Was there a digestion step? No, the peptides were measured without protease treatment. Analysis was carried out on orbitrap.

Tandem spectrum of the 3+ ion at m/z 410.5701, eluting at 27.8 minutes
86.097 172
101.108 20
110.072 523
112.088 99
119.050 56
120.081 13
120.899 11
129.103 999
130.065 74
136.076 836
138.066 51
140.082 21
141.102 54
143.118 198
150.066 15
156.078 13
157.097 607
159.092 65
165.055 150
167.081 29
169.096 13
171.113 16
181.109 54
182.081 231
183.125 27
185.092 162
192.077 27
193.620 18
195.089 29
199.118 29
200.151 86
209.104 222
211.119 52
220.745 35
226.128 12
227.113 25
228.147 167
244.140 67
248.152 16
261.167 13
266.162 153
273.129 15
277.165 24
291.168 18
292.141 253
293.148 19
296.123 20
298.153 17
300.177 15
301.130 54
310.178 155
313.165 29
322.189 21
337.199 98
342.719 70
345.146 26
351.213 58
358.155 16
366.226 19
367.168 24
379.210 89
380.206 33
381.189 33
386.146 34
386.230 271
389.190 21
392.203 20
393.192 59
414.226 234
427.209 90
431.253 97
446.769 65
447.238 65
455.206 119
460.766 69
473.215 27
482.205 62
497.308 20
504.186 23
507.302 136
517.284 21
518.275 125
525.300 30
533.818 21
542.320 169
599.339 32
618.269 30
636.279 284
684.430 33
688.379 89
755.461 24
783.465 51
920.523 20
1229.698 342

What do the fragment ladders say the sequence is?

For the precursor at m/z 410.5701 in charge state 3+, the neutral mass is 1228.688 Da.

y series (read from the C-terminus; start 19.018, water plus a proton):
y1 182.081: +163.063 = Y
y2 310.178: +128.097 = K
y3 447.238: +137.060 = H
y4 518.275: +71.037 = A
y6 688.379: +170.104 = possibly A + V, or G + L/I
Taking the last y ion from MH+ leaves 541.32 = an unread stretch

The b ions, taken from the N-terminus, build up from a proton (1.007):
b2 228.147: +227.140 = possibly A + R, or L/I + N, or Q + V
b3 414.226: +186.079 = W
b4 542.320: +128.094 = K
b5 599.339: +57.019 = G
b7 783.465: +184.126 = possibly A + L/I
b8 920.523: +137.058 = H
Whole peptide (MH+, less water) minus the last b ion: 291.16 = possibly K + Y

Across the two ladders, b 599.339 to the complement of y 518.275: 113.09 = L/I

Result: {227.140}WKGLAHKY, incomplete where a mass is shown. Each L may be isoleucine.

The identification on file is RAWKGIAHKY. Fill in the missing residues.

RA accounts for the 227.140 gap (calc. 227.138).
Its calculated mass is 1228.683 Da, and the precursor gives 1228.688.

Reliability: near certain
Identified fragments: 182.081 y(1), 310.178 y(2), 447.238 y(3), 518.275 y(4), 688.379 y(6), 228.147 b(2), 414.226 b(3), 542.320 b(4), 599.339 b(5), 300.177 b(5)^2+, 783.465 b(7), 920.523 b(8), 460.766 b(8)^2+, 293.148 y(2)-NH3, 211.119 b(2)-NH3, 525.300 b(4)-NH3, 291.168 b(5)-H2O^2+, 200.151 a(2), 386.230 a(3), 1229.698 precursor, 322.189 int(IAH), 337.199 int(AHK), 379.210 int(GIAH), 86.097 immonium L/I, 101.108 immonium K, 110.072 immonium H, 112.088 immonium R-NH3, 136.076 immonium Y, 159.092 immonium W